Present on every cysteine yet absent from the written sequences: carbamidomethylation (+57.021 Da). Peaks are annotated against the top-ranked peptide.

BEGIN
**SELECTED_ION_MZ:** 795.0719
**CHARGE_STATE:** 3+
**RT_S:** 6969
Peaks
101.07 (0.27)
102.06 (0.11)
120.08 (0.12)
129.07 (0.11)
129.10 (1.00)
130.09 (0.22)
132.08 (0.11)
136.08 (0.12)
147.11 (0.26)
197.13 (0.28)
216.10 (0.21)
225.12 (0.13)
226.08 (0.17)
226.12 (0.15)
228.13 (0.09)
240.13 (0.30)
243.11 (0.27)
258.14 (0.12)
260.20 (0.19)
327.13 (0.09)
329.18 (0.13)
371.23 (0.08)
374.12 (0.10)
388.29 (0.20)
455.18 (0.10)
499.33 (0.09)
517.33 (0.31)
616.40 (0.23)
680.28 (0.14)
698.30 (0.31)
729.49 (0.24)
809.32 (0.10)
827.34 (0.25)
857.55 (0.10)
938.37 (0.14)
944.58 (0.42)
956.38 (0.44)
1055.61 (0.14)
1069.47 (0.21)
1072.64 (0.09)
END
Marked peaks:
147.11 → y1 +K
260.20 → y2 +L
388.29 → y3 +K
517.33 → y4 +E
616.40 → y5 +V
729.49 → y6 +L
857.55 → y7 +Q
944.58 → y8 +S
1072.64 → y9 +Q
225.12 → b2 +[Gln->pyro-Glu]-QL
455.18 → b4 +DD
698.30 → b6 +KD
827.34 → b7 +E
956.38 → b8 +E
1069.47 → b9 +I
129.10 → y1-H2O
130.09 → y1-NH3
499.33 → y4-H2O
1055.61 → y9-NH3
680.28 → b6-H2O
809.32 → b7-H2O
938.37 → b8-H2O
197.13 → a2
216.10 → internal QS
228.13 → internal IN
240.13 → internal EK-H2O
243.11 → internal NQ
258.14 → internal EK
329.18 → internal SQL
371.23 → internal EKL
374.12 → internal DEE
101.07 → Imm-Q
102.06 → Imm-E
Peptide call: [Gln->pyro-Glu]-QLDDKDEEINQQSQLVEKLK, almost certain
Mods: cyclisation to pyroglutamate on the N-terminus
Chemical formula: C101H167N27O39
Calculated mass: 2382.1914 Da
Error: +1.0 ppm
Bond coverage: 15 of 19
Protein: Kinesin-1 heavy chain (KIF5B, P33176)
Position in protein: 431-450
Measured neutral mass: 2382.194 Da

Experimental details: This one is from Homo sapiens. The sample: material: primary fibroblasts; treatment: interleukin 1-beta; extract: cytoplasmic fraction; method: Q Exactive, data-dependent, label-free. enzyme=trypsin. Ions fragmented via HCD.